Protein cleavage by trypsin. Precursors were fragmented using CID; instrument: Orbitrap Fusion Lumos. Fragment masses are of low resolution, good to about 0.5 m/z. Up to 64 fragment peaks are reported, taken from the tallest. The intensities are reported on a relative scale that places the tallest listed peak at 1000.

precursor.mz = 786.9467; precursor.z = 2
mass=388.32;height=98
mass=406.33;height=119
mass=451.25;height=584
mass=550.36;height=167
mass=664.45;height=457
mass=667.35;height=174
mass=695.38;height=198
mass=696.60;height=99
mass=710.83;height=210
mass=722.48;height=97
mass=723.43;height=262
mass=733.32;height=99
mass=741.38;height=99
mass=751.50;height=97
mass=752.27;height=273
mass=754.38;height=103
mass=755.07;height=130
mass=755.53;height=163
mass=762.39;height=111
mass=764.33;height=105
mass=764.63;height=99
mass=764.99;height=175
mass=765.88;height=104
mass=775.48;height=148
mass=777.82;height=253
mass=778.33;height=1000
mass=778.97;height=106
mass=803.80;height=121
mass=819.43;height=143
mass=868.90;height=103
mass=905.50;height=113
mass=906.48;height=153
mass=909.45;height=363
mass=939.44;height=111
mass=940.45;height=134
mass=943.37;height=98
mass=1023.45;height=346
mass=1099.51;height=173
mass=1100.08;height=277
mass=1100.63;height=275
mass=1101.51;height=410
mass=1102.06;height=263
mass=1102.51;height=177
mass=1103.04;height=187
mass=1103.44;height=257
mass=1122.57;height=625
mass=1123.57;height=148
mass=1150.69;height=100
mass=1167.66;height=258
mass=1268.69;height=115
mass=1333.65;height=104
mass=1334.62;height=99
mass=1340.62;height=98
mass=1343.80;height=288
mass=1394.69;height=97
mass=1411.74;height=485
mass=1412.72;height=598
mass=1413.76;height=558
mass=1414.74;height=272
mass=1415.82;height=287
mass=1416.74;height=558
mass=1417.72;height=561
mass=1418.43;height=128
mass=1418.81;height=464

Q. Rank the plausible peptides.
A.
1) [+304.2071]-TC[+57.0215]TLENVK[+304.2071], probability 0.99

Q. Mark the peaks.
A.
778.33  parent-H2O++
1122.57  b7+
451.25  y1+
664.45  y3+
909.45  b5+
1023.45  b6+
1167.66  y7+
667.35  b3+
550.36  y2+
906.48  y5+
775.48  y4-H2O+
1123.57  b7+ 13C
406.33  b1+
762.39  b4-H2O+

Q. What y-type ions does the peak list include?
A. y1, y2, y3, y5 and y7.

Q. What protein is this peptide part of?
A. Glutamine--fructose-6-phosphate aminotransferase [isomerizing] 2 (GFPT2, O94808), residues 225 to 232.

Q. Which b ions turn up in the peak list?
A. b1, b3, b5, b6 and b7.